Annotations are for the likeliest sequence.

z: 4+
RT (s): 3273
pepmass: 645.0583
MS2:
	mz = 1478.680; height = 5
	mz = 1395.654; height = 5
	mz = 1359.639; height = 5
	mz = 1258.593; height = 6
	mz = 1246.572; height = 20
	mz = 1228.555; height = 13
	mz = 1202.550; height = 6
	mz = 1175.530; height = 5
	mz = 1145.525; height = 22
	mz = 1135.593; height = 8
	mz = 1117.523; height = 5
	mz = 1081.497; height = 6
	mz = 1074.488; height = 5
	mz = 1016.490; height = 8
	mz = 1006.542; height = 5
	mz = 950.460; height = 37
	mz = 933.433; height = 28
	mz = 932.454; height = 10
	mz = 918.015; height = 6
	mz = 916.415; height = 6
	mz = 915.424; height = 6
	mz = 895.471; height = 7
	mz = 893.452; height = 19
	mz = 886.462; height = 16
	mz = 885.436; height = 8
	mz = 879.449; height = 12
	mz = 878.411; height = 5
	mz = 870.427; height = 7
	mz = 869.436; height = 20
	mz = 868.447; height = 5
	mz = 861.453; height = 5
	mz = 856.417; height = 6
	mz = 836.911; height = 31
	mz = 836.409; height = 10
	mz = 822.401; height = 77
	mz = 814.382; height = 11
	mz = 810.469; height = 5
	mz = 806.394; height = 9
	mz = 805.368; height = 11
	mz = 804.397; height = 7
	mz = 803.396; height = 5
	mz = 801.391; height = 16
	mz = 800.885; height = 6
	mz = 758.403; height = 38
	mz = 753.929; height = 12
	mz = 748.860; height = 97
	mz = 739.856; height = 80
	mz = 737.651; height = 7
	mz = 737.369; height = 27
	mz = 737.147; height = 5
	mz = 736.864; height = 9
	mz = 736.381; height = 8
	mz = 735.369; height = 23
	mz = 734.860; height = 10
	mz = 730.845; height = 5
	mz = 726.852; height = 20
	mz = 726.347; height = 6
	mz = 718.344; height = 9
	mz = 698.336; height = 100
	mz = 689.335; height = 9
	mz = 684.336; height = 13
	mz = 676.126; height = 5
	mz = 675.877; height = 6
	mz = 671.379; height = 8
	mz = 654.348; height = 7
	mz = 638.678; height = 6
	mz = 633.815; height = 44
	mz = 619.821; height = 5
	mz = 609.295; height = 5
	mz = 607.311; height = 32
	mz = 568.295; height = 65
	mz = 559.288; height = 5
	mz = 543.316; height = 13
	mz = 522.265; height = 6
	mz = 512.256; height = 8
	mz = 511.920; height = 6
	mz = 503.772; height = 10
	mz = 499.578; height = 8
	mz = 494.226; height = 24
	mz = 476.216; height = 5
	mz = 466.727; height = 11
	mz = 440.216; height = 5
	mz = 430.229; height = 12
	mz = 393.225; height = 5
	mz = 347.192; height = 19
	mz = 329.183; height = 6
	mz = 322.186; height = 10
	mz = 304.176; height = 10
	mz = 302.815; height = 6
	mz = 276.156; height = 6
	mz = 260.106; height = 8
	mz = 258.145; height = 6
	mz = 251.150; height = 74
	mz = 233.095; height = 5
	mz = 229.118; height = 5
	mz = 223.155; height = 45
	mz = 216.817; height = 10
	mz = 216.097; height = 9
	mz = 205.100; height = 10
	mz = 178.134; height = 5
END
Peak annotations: y(2) +EK = 276.156, y(3) +A = 347.192, y(4) +M[+15.9949] = 494.226, y(5) +L = 607.311, y(6) +Q = 735.369, y(7) +S = 822.401, y(8) +Q = 950.460, y(9) +M = 1081.497, b(2) +HL = 251.150, b(3) +A = 322.186, b(4) +A = 393.225, b(5) +E = 522.265, b(9) = 1006.542, b(9)^2+ = 503.772, b(10) +E = 1135.593, b(10)^2+ = 568.295, b(11)^2+ +M = 633.815, b(12) +E = 1395.654, b(12)^2+ = 698.336, b(13)^2+ +T = 748.860, b(13)^3+ = 499.578, b(14)^2+ +M = 814.382, b(15)^2+ +Q = 878.411, y(2)-H2O = 258.145, y(3)-H2O = 329.183, y(4)-CH4SO = 430.229, y(4)-H2O = 476.216, y(5)-CH4SO = 543.316, y(6)-NH3 = 718.344, y(7)-CH4SO = 758.403, y(7)-H2O = 804.397, y(7)-NH3 = 805.368, y(8)-CH4SO = 886.462, y(8)-H2O = 932.454, y(8)-NH3 = 933.433, y(8)-H2O^2+ = 466.727, b(3)-H2O = 304.176, b(10)-H2O^2+ = 559.288, b(12)-H2O^2+ = 689.335, b(13)-H2O^2+ = 739.856, a(2) = 223.155, TM-CO internal = 205.100, QS internal = 216.097, TM internal = 233.095, MQ internal = 260.106
Interpretation: HLAAENRLTEMETMQSQLM[+15.9949]AEK
Assignment confidence: high
Modifications: oxidation on M19 | Precursor mass error: +0.3 ppm | Intensity explained: 68% | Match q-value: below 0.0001 | From protein: Myosin-9 (Myh9, Q8VDD5) | Position in protein: 861-882 | Precursor neutral mass: 2576.204 Da | Residues whose order the peaks leave open: H1-L2, N6-T9, E21-K22

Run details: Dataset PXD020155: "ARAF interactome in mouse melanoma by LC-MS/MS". Taxonomy: Mus musculus. Sample conditions: strain: NRAS-mutated mouse melanoma cells; material: cultured melanoma cells; medium: HAM F-12 with 10% fetal bovine serum; extract: anti-ARAF immunoprecipitation, on-bead tryptic digest. Protease for the digest: trypsin. Note that the data were acquired on Q Exactive HF-X with HCD fragmentation.